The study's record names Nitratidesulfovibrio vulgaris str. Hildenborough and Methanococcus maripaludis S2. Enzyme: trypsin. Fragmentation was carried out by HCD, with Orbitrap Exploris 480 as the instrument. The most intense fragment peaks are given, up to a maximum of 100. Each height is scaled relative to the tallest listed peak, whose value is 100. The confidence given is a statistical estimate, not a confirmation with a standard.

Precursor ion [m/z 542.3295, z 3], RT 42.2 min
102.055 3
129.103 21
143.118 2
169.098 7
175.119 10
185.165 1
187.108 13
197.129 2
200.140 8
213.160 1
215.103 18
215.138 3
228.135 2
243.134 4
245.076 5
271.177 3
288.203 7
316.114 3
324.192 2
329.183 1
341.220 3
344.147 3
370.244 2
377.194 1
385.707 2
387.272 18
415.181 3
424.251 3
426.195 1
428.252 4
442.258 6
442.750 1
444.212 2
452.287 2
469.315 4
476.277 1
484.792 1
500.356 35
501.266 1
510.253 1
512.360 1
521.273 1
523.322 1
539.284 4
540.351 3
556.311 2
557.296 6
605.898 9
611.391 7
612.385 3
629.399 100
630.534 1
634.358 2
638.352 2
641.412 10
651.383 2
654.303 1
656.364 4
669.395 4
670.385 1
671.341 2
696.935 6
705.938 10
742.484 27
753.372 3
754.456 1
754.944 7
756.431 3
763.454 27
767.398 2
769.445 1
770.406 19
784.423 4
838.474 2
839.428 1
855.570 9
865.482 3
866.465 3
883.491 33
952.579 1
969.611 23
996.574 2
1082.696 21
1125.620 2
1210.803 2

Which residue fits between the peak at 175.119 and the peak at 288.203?
The residue matching the gap of 113.084 is leucine or isoleucine (L/I), residue mass 113.084.

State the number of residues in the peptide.
Length: 14 residues.

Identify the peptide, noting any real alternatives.
VDEAKLNLIEIVLR (secure)

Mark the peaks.
mz,ion
175.119,y1
288.203,y2
387.272,y3
500.356,y4
629.399,y5
742.484,y6
855.570,y7
969.611,y8
1082.696,y9
605.898,y10²⁺
641.412,y11²⁺
705.938,y12²⁺
763.454,y13²⁺
215.103,b2
344.147,b3
415.181,b4
656.364,b6
770.406,b7
385.707,b7²⁺
883.491,b8
996.574,b9
1125.620,b10
669.395,b12²⁺
271.177,y2-NH3
370.244,y3-NH3
611.391,y5-H2O
952.579,y8-NH3
696.935,y12-H2O²⁺
754.944,y13-NH3²⁺
638.352,b6-H2O
377.194,b7-NH3²⁺
865.482,b8-H2O
866.465,b8-NH3
187.108,a2
185.165,IV-CO internal
200.140,AK internal
213.160,IV internal
215.138,IE-CO internal
228.135,LN internal
243.134,IE internal
245.076,DE internal
316.114,DEA internal
329.183,EAK internal
341.220,LNL internal
444.212,DEAK internal
469.315,KLNL internal
102.055,immonium E

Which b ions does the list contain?
b2, b3, b4, b6, b7, b8, b9, b10 and b12.

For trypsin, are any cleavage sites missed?
1 left uncut: after K5.

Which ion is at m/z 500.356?
m/z: 500.356 | Ion: y4 | Description: the last 4 residues (IVLR), charge 1+